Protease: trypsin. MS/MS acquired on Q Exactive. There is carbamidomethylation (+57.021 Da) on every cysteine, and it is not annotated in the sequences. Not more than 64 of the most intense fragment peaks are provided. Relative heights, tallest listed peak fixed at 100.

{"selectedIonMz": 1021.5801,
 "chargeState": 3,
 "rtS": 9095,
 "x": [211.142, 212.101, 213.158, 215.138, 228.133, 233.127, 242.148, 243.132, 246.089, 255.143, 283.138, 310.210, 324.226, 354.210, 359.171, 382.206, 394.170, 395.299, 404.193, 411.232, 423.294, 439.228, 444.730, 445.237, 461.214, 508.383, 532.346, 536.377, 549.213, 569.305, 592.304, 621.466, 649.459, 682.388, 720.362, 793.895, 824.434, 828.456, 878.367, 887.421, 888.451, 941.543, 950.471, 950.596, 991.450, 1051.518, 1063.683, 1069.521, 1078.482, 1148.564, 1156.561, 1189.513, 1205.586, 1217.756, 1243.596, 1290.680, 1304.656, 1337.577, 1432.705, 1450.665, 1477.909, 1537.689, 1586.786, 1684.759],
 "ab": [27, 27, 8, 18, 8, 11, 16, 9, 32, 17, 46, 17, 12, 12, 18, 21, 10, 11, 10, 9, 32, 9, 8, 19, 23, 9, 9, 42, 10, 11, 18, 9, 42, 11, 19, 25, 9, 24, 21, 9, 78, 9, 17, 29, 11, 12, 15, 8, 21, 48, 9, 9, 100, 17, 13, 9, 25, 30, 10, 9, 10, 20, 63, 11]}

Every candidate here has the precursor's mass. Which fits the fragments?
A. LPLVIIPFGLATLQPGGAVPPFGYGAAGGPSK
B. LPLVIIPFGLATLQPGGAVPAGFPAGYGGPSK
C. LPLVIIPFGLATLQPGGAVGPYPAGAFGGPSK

The answer is LPLVIIPFGLATLQPGGAVGPYPAGAFGGPSK, option C.

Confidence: 90%
Peak labels:
* 211.142 = b2
* 212.101 = int(PGG)
* 213.158 = int(LV)
* 215.138 = int(TL)
* 228.133 = int(GAV)
* 242.148 = int(LQ)
* 283.138 = int(QPG)
* 310.210 = int(PLV)
* 324.226 = b3
* 359.171 = int(FGGP)
* 382.206 = int(PGGAV)
* 395.299 = a4
* 423.294 = b4
* 439.228 = int(PGGAVG)
* 444.730 = y10++
* 445.237 = y5
* 508.383 = a5
* 536.377 = b5
* 592.304 = y6
* 621.466 = a6
* 649.459 = b6
* 720.362 = y8
* 793.895 = y18++
* 888.451 = y10
* 950.596 = b9
* 1051.518 = y11
* 1063.683 = b10
* 1148.564 = y12
* 1205.586 = y13
* 1217.756 = b12-H2O
* 1304.656 = y14
* 1432.705 = y16
* 1586.786 = y18